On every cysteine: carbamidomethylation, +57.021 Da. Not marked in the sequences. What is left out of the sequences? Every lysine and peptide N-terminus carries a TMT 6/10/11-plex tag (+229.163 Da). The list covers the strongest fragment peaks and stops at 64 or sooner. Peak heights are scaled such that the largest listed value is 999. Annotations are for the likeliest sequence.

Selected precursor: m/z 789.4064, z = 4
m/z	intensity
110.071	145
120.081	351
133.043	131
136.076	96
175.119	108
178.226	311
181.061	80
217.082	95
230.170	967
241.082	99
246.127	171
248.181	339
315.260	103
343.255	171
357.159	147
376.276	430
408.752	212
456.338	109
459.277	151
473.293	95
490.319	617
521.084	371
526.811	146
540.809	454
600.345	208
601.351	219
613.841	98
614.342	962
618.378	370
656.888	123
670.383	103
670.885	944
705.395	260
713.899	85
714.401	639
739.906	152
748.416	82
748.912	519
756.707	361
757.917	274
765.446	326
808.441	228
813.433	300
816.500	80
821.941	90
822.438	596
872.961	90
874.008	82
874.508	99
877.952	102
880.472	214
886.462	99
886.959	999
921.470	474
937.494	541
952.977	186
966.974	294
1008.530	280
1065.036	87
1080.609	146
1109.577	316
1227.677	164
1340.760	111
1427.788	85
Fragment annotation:
ion	m/z
y1	376.276
y2	490.319
y3	618.378
y4	765.446
y5	880.472
y6	937.494
y7	1008.530
y8	1109.577
b3	816.500
b3^2	408.752
b4^2	459.277
b5	1080.609
b5^2	540.809
b6	1227.677
b6^2	614.342
b7	1340.760
b7^2	670.885
b8	1427.788
b8^2	714.401
b9^2	757.917
b10^2	822.438
b11^2	886.959
b12^2	966.974
y2-NH3	473.293
y3-NH3	601.351
y4-NH3	748.416
b8-H2O^2	705.395
b9-H2O^2	748.912
b10-H2O^2	813.433
b11-H2O^2	877.952
b14-H2O^2	1065.036
internal-DT	217.082
immonium F	120.081
immonium C(cam)	133.043
immonium Y	136.076
whole tag	230.170
Candidate sequences:
1. NKDTYFLSSEECITAGDFQNK: 99%
Error: +2.1 ppm | Share of listed intensity explained: 72%

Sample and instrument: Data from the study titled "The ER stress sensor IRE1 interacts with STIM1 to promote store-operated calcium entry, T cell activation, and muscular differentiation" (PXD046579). Organism: Mus musculus. Experimental condition: strain: mouse embryonic fibroblasts; material: cells; medium: 25 mM glucose medium; extract: Fe-NTA phosphopeptide enrichment; mixed genotypes: IRE1 knockout and IRE1 knockout with IRE1-HA re-expression. The digesting enzyme was trypsin. MS2 spectra: HCD, acquired on Orbitrap Fusion Lumos.